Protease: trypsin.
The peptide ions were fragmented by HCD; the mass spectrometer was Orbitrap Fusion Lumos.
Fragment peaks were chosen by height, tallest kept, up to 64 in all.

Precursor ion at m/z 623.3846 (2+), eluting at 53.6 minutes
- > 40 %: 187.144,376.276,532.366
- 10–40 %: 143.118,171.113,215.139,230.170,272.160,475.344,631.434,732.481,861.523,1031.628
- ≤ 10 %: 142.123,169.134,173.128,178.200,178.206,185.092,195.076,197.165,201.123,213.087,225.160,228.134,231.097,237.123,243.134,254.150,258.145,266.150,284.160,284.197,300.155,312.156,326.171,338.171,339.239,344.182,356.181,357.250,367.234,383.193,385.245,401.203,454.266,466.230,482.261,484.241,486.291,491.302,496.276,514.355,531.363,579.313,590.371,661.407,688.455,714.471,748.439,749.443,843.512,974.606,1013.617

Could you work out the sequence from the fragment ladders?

Precursor neutral mass is 1244.755 Da (m/z 623.3846, charge state 2+).

y-ion series, C-terminus onward, starting at 19.018 (water plus a proton):
y1 376.276: +357.258 = K(+229.16)
y2 475.344: +99.068 = V
y3 532.366: +57.022 = G
y4 631.434: +99.068 = V
y5 732.481: +101.047 = T
y6 861.523: +129.042 = E
y7 974.606: +113.083 = L/I
y8 1031.628: +57.022 = G
Spacing between the final y ion and MH+: 214.13 = a gap consistent with L/I + T

Reading the b ions from the N-terminus, with a proton (1.007) as the start:
b2 215.139: +214.132 = a gap consistent with L/I + T
b3 272.160: +57.021 = G
b4 385.245: +113.085 = L/I

Sequence with mass gaps: [214.132]GLETVGVK[+229.1629]. Each L may be isoleucine.

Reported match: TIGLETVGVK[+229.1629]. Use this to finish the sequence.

The gap of 214.132 is TI, calculated 214.132.
Whole peptide: calculated 1244.754 Da, measured 1244.755.

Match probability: 99%
Matched peaks: 143.118 is IG-CO internal, 171.113 is IG internal, 173.128 is TV-CO internal, 187.144 is a2, 201.123 is TV internal, 213.087 is ET-H2O internal, 215.139 is b2, 230.170 is whole tag, 231.097 is ET internal, 243.134 is LE internal, 254.150 is b3-H2O, 258.145 is TVG internal, 272.160 is b3, 284.197 is IGL internal, 300.155 is GLE internal, 326.171 is LET-H2O internal, 344.182 is LET internal, 357.250 is a4, 367.234 is b4-H2O, 376.276 is y1, 385.245 is b4, 401.203 is GLET internal, 475.344 is y2, 496.276 is b5-H2O, 514.355 is y3-H2O, 532.366 is y3, 631.434 is y4, 714.471 is y5-H2O, 732.481 is y5, 843.512 is y6-H2O, 861.523 is y6, 974.606 is y7, 1013.617 is y8-H2O, 1031.628 is y8